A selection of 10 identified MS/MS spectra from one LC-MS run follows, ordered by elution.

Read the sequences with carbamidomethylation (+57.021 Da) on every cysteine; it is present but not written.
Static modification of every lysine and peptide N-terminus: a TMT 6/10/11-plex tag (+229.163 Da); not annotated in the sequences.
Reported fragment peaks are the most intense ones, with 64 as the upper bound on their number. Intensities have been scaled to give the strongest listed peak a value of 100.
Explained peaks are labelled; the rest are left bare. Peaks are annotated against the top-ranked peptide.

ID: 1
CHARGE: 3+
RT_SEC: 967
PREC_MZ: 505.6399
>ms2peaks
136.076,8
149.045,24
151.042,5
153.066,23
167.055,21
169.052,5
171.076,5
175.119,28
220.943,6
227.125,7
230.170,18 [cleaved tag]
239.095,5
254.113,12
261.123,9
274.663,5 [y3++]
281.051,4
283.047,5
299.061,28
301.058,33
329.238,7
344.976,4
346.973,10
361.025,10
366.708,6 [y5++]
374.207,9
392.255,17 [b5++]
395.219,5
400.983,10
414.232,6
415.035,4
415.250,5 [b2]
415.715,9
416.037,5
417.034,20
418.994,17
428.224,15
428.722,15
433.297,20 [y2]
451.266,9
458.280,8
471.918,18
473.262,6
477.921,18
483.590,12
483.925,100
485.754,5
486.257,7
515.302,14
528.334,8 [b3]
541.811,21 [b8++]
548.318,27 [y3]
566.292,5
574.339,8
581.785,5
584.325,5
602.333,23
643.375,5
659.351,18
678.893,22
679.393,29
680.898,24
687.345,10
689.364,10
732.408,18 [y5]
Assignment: GQIVRPSDGK (confidence 0.90)

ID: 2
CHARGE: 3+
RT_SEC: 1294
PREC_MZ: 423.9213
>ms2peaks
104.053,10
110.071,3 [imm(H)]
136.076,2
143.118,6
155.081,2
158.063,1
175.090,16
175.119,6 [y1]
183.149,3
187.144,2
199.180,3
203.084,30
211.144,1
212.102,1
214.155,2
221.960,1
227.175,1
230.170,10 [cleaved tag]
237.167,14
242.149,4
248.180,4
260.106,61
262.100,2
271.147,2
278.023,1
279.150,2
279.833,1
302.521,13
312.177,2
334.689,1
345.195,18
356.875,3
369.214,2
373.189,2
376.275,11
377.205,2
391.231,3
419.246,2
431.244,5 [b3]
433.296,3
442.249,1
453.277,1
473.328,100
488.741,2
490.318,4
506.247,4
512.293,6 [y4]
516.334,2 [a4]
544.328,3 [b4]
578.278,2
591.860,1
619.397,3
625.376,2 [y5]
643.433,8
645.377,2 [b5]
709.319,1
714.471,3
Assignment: SGGITISHLR (confidence 0.90)

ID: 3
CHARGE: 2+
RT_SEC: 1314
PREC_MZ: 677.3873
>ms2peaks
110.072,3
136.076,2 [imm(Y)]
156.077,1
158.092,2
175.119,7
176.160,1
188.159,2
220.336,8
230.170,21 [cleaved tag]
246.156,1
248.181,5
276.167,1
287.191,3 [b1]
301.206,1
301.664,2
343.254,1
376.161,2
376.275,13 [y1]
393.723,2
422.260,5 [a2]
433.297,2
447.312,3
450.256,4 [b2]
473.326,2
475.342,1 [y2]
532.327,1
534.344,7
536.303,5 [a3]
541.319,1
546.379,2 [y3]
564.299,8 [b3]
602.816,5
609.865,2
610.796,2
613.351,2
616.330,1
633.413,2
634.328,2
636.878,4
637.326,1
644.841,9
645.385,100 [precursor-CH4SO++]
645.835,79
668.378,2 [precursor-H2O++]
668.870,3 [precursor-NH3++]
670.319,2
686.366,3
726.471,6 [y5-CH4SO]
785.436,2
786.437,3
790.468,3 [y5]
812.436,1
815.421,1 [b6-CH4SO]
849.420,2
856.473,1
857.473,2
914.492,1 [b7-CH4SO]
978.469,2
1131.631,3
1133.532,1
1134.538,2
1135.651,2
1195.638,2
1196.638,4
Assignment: GYNPM(ox)AVK (confidence 0.90)

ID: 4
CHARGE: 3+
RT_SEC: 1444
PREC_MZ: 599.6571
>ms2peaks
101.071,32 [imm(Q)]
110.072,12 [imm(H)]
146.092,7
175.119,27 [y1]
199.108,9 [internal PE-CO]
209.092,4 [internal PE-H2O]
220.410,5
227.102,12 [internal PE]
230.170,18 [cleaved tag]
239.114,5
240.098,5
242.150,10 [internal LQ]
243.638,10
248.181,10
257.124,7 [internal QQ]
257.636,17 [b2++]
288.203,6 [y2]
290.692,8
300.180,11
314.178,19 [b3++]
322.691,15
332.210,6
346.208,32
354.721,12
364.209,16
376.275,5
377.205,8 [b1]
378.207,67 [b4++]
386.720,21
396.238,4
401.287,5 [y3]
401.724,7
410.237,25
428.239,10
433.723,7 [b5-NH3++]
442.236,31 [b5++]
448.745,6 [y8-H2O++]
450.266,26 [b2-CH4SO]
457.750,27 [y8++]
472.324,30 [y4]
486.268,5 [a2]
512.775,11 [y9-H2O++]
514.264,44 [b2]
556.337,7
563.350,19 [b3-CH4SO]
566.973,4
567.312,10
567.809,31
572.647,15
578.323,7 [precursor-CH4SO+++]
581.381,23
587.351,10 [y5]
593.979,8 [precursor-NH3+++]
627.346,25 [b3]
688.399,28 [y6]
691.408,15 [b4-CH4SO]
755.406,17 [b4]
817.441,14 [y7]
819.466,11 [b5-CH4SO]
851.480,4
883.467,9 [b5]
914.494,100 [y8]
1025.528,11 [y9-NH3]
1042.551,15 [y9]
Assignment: M(ox)HLQQPETDAILR (confidence 0.99)

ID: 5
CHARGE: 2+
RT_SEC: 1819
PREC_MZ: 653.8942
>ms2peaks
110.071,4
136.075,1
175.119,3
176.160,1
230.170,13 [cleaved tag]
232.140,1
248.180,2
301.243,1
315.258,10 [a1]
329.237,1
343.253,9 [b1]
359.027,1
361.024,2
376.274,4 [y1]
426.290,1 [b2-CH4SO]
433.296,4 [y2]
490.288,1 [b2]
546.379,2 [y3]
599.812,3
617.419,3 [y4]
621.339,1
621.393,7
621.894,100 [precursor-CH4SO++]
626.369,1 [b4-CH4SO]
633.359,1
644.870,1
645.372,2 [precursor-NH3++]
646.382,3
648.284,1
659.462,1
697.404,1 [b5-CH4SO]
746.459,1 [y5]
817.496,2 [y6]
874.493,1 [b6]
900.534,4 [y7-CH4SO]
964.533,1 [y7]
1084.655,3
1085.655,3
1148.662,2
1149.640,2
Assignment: IM(ox)AEALGK (confidence 0.99)

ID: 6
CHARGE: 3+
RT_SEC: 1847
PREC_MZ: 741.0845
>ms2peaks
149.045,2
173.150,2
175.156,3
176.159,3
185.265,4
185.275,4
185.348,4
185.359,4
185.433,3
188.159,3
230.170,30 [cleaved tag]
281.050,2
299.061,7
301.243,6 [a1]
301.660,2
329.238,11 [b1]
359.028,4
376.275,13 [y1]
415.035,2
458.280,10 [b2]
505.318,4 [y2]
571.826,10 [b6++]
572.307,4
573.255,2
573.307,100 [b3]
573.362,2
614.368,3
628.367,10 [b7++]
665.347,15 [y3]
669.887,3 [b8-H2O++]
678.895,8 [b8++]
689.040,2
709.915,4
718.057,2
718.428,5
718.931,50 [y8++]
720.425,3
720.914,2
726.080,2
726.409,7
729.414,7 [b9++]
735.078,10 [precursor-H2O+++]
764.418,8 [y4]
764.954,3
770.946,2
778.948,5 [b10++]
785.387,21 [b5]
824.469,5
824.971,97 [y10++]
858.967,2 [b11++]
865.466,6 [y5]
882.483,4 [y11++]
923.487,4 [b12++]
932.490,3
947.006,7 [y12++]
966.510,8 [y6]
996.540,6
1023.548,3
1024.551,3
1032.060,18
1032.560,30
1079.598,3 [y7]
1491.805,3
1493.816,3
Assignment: VEDPDKLTTVCEK (confidence 0.99)

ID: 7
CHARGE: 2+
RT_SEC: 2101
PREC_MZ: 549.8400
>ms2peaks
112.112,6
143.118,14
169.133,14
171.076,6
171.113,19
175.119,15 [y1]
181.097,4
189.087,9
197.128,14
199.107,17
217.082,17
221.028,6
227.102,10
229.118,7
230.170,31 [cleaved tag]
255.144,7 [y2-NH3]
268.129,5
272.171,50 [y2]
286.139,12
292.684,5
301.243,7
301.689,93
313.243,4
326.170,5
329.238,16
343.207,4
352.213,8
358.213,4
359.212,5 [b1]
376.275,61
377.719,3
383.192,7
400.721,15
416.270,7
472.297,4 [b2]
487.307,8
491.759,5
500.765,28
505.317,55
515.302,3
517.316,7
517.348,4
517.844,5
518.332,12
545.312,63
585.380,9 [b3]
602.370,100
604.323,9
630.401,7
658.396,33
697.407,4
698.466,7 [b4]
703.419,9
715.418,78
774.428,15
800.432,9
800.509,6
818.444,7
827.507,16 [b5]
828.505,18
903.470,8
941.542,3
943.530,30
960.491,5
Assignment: ELLLEPR (confidence 0.90)

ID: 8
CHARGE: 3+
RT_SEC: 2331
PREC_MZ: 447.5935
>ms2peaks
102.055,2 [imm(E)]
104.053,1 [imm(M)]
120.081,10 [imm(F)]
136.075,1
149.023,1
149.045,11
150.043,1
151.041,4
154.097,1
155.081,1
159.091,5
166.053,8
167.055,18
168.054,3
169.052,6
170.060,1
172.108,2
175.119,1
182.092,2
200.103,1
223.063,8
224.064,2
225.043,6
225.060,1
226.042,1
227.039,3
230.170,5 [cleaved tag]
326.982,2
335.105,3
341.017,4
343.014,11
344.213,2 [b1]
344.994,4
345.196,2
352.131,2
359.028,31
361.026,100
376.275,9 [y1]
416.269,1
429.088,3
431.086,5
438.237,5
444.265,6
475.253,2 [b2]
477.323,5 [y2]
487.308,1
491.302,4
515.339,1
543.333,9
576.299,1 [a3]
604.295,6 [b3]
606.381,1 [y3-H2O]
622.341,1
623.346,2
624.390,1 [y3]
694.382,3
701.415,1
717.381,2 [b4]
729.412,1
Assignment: NMELFTK (confidence 0.90)

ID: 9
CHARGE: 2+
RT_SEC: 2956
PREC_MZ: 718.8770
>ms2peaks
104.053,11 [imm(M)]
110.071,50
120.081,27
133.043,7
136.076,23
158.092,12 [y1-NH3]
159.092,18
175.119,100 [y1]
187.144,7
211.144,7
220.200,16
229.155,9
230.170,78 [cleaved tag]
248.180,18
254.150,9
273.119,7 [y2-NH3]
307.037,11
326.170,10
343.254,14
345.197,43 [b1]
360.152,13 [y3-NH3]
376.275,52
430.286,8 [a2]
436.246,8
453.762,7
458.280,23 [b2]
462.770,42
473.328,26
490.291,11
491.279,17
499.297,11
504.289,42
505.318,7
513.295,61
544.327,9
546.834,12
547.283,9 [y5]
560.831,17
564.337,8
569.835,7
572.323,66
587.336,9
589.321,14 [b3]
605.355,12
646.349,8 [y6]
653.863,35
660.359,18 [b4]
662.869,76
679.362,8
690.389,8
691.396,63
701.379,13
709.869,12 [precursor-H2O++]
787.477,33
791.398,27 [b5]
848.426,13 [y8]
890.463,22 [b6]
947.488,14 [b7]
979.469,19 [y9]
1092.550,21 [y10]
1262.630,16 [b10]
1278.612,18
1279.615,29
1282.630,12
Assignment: DLMAMVGLSDR (confidence 0.99)

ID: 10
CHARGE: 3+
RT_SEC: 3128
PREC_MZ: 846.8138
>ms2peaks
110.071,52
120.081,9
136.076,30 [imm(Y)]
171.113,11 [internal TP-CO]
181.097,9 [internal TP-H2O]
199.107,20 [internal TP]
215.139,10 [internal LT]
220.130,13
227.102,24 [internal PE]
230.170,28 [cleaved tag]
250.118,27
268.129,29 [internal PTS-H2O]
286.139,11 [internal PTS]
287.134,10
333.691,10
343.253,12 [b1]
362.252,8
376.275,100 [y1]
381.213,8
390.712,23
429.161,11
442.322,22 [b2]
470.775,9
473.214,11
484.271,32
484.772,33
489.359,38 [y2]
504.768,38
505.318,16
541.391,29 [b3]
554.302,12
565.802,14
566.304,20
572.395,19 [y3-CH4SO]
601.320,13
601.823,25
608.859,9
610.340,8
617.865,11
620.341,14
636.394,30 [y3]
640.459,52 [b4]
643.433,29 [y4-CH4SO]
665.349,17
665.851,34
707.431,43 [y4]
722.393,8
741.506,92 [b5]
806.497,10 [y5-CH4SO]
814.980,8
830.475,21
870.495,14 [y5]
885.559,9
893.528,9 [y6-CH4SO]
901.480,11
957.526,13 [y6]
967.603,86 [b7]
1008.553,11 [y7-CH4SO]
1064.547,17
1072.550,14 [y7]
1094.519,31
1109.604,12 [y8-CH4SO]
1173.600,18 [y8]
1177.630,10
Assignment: LVVVTPEPTSLTDSYAM(ox)IK (confidence 0.99)

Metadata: Sample origin: Oceanidesulfovibrio marinus. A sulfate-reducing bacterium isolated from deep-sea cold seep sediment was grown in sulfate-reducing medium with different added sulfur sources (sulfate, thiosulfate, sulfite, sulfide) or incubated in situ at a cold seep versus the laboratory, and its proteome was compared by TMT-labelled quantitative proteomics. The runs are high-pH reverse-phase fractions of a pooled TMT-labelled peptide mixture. The sample: run type: fraction series; strain: CS1; material: cells. The peptides result from digestion with trypsin. Fragmentation was carried out by HCD, with Q Exactive Plus as the instrument.